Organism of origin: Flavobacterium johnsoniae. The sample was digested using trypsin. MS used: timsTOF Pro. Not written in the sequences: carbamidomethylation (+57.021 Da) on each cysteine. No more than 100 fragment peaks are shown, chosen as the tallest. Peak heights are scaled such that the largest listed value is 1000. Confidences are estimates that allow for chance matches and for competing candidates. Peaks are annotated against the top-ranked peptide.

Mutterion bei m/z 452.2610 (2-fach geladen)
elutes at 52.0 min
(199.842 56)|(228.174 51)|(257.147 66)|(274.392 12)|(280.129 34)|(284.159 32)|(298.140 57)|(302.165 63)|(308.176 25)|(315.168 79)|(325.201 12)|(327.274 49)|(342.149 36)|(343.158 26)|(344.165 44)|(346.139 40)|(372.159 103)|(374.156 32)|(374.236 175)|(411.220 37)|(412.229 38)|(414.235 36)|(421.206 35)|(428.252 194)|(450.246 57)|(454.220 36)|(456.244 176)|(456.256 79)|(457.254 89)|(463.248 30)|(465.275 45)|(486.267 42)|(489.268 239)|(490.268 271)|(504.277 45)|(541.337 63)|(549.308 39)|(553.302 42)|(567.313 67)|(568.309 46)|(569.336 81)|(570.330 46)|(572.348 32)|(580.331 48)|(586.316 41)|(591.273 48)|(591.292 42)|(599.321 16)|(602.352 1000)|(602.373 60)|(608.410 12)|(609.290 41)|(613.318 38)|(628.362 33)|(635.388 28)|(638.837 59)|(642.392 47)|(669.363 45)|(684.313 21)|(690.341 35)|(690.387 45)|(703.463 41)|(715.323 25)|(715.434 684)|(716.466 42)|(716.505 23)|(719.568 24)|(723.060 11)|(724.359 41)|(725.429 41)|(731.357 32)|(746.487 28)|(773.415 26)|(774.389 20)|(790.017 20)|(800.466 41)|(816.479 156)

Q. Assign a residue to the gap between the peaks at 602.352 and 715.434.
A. Between the peaks lies a gap of 113.082, matching leucine or isoleucine (L/I), for which the residue mass is 113.084.

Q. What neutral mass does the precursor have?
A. Result 902.507 Da; calc: (m/z − 1.00728) × 2.

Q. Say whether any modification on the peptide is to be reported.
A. Negative.

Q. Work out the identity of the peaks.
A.
| m/z | ion |
|---|---|
| 374.236 | y3 |
| 489.268 | y4 |
| 602.352 | y5 |
| 715.434 | y6 |
| 816.479 | y7 |
| 302.165 | b3 |
| 284.159 | b3-H2O |
| 343.158 | int. LDN |
| 456.244 | int. LLDN |

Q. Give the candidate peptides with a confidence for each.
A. STLLDNLK - 98%

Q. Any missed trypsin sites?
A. No missed sites.

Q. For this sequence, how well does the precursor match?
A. With a calculated m/z of 452.2609, the error comes to +0.2 ppm.